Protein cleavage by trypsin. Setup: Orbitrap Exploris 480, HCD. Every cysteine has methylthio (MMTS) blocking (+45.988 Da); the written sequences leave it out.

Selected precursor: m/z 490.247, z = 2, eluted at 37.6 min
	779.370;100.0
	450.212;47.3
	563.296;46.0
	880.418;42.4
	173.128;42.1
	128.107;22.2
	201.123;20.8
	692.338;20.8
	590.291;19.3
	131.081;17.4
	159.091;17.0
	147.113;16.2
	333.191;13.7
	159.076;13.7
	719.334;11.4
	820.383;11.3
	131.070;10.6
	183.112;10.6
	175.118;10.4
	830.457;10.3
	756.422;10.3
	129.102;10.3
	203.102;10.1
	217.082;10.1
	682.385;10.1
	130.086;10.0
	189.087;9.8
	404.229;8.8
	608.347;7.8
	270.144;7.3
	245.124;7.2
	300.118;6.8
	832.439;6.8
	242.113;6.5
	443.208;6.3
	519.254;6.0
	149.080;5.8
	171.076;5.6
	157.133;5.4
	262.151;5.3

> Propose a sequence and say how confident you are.
1. VTSEIGMSR - 99%

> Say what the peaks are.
[(175.118, "y1"), (262.151, "y2"), (450.212, "y4"), (563.296, "y5"), (692.338, "y6"), (779.370, "y7"), (880.418, "y8"), (201.123, "b2"), (245.124, "y2-NH3"), (183.112, "b2-H2O"), (270.144, "b3-H2O"), (173.128, "a2"), (171.076, "internal TS-H2O"), (189.087, "internal TS"), (217.082, "internal SE")]

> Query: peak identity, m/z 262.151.
m/z 262.151 is labelled y2, which refers to the last 2 residues (SR), charge 1+.